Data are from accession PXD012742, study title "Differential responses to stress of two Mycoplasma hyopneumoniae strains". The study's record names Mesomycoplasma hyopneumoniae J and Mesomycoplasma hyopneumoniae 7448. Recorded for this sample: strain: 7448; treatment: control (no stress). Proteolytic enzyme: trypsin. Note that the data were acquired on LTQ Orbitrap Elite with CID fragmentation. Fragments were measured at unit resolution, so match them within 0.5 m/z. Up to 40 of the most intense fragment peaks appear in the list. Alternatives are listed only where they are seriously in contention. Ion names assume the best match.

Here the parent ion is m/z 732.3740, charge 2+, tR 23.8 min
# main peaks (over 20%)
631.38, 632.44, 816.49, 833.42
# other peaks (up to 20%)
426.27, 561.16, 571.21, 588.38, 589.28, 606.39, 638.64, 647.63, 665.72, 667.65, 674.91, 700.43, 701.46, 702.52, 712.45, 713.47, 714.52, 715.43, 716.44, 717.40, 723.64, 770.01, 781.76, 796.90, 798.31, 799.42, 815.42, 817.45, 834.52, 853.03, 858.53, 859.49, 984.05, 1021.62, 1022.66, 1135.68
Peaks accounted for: [(631.38, "y5"), (858.53, "y7"), (1021.62, "y8"), (1135.68, "y9"), (606.39, "b6"), (833.42, "b8"), (712.45, "y6-H2O"), (713.47, "y6-NH3"), (426.27, "b5-NH3"), (588.38, "b6-H2O"), (589.28, "b6-NH3"), (717.40, "b7-NH3"), (815.42, "b8-H2O"), (816.49, "b8-NH3"), (723.64, "precursor-H2O²⁺"), (632.44, "y5+i"), (817.45, "b8-NH3+i"), (834.52, "b8+i"), (859.49, "y7+i"), (1022.66, "y8+i")]
Peptide: IGGTNYQVPMEVR
Match probability: 0.90
Also possible: nothing close
Mods: none
Theoretical neutral mass: 1462.7238 Da
Explained intensity: 77%
From protein: Small ribosomal subunit protein uS7 (rpsG, Q4AAQ5)
Residues: 80-92
Taxon: Mesomycoplasma hyopneumoniae
Stretches of unproven order: I1-T4, Q7-V8, P9-R13